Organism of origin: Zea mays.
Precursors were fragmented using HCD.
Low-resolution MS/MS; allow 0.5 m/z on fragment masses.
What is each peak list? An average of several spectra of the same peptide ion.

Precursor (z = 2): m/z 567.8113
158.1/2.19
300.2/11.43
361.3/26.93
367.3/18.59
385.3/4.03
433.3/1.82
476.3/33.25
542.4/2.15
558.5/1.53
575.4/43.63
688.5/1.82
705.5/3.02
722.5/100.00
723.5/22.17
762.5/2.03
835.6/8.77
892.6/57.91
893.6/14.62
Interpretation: ELGLFVDVSR (confidence 0.99)
Modified residues: none; Formula: C51H83N13O16; Theoretical neutral mass: 1133.6081 Da
Fragment matches:
158.1/2.19 y1-NH3
300.2/11.43 b3
361.3/26.93 y3
367.3/18.59 ?
385.3/4.03 a4
433.3/1.82 ?
476.3/33.25 y4
542.4/2.15 b5-H2O
558.5/1.53 ?
575.4/43.63 y5
688.5/1.82 ?
705.5/3.02 y6-NH3
722.5/100.00 y6
723.5/22.17 y6 iso1
762.5/2.03 ?
835.6/8.77 y7
892.6/57.91 y8
893.6/14.62 y8 iso1